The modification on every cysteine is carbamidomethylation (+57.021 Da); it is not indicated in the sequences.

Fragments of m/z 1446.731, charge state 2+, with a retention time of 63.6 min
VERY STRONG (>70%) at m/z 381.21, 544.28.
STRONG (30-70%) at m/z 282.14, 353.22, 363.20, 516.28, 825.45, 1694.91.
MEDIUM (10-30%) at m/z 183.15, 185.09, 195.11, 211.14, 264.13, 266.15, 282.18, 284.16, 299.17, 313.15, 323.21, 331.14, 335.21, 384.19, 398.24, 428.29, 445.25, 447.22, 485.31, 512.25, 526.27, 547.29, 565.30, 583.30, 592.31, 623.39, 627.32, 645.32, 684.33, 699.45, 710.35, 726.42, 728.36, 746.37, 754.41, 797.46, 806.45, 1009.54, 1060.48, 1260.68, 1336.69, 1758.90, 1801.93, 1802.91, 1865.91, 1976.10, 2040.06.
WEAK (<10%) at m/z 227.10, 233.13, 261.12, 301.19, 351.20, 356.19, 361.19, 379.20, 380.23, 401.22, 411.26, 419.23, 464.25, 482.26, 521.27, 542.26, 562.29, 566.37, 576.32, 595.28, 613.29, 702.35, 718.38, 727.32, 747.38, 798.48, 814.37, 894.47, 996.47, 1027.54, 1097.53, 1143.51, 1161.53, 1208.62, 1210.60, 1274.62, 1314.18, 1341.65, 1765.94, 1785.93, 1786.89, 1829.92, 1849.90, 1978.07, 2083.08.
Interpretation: none found

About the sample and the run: Digestion of the proteins employed trypsin. The spectra come from Q Exactive, and fragmentation was by HCD.